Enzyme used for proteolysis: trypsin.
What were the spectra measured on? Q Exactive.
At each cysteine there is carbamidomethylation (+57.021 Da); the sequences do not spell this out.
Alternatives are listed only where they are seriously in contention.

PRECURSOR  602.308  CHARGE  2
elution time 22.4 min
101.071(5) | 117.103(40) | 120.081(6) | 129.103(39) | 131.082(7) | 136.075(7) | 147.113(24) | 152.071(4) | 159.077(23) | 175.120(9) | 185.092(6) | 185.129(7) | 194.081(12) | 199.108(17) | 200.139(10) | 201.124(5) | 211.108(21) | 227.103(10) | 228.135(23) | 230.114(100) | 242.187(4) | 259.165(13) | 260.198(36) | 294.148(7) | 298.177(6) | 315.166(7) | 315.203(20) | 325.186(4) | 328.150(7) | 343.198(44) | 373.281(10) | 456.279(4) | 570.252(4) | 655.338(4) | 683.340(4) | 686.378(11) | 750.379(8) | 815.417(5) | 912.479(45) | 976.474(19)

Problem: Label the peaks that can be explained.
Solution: 147.113 y1+ +K; 294.148 y2+ +M(ox); 750.379 y6+; 976.474 y8+ +PE; 228.135 b2+ +VQ; 325.186 b3+ +P; 683.340 b6+ +ETQ; 129.103 y1-H2O+; 686.378 y6-CH4SO+; 912.479 y8-CH4SO+; 211.108 b2-NH3+; 200.139 a2+; 655.338 a6+; 101.071 immonium Q

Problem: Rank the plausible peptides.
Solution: {"VQPETQNLM(ox)K": "99%"}

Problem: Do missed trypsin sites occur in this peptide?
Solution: Count: 0.

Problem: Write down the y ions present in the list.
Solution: y1, y2, y6 and y8.